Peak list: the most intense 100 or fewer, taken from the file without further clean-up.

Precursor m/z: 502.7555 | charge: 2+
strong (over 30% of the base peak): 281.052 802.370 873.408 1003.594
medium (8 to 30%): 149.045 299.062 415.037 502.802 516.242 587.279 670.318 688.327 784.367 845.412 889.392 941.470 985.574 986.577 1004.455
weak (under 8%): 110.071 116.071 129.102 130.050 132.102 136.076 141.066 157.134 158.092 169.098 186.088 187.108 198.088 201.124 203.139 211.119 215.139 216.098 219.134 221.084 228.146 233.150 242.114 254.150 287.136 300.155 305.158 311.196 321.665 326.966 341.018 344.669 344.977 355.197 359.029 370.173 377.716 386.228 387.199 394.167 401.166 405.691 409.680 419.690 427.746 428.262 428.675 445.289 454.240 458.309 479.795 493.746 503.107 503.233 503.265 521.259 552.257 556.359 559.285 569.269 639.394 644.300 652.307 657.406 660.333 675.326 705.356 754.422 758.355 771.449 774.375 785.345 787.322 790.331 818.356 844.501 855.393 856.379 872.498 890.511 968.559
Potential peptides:
1. RETEATNAI, probability 99%
Molecular formula: C40H69N13O17
Theoretical neutral mass: 1003.4934 Da
Matched intensity: 37%
Cleavages seen: 6 of 8
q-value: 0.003
Source protein: GRIP and coiled-coil domain-containing protein 2 (GCC2, Q8IWJ2)
Species: Homo sapiens
Residues whose order the peaks leave open: R1-T3
Interpreted peaks: 132.102 [y1], 203.139 [y2], 287.136 [int ATN], 300.155 [y3-NH3], 344.669 [b6++], 370.173 [b3-NH3], 387.199 [b3], 493.746 [p-H2O++], 516.242 [b4], 559.285 [a5], 569.269 [b5-H2O], 587.279 [b5], 660.333 [a6], 670.318 [b6-H2O], 688.327 [b6], 774.375 [a7], 784.367 [b7-H2O], 785.345 [b7-NH3], 802.370 [b7], 845.412 [a8], 855.393 [b8-H2O], 856.379 [b8-NH3], 873.408 [b8]
Probable second peptide in the scan: ARSLKTNTL [z=2] - 228.146 [b2], 233.150 [y2], 428.262 [b4], 556.359 [b5], 657.406 [b6], 771.449 [b7], 872.498 [b8]

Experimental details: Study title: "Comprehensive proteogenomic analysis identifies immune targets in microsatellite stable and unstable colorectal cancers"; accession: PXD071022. The sample under study is from Homo sapiens. Recorded for this sample: material: primary tumor tissue (large intestine); clinical group: colorectal adenocarcinoma; extract: HLA class I peptides (W6/32 immunoprecipitation). Prep note: protease digestion skipped. The experiment used Orbitrap Ascend as its mass spectrometer.